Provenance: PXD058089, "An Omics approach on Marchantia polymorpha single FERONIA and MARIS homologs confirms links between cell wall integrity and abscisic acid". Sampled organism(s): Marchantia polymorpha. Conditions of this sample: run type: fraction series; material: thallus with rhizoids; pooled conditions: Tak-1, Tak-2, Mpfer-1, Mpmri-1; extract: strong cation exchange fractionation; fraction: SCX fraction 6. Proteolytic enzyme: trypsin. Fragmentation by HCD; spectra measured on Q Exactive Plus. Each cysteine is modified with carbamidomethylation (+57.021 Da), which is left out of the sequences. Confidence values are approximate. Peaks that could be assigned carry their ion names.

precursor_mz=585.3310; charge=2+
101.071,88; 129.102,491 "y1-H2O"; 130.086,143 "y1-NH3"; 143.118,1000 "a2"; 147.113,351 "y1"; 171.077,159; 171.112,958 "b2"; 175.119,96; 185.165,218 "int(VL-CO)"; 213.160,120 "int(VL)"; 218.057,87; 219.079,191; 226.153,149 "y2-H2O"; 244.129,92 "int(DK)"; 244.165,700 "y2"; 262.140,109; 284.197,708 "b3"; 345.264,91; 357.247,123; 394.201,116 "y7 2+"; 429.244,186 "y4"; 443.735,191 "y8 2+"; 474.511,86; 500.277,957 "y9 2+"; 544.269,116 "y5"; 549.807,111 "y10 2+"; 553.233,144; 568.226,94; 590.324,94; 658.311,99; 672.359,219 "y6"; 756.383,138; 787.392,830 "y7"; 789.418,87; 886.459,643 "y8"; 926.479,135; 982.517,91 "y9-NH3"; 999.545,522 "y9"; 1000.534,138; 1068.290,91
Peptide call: AVLVDKDNAPK
Est. probability: 99%
Elemental formula: C51H88N14O17
Error: +1.9 ppm
Explained intensity: 81%
Bond coverage: 9 of 10
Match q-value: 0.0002
Protein match: 3-hydroxyisobutyryl-CoA hydrolase (AXG93_3017s1090, A0A176WGY0)
Organism: Marchantia polymorpha
Precursor neutral mass: 1168.647 Da
Order not shown by the fragments: N8-A9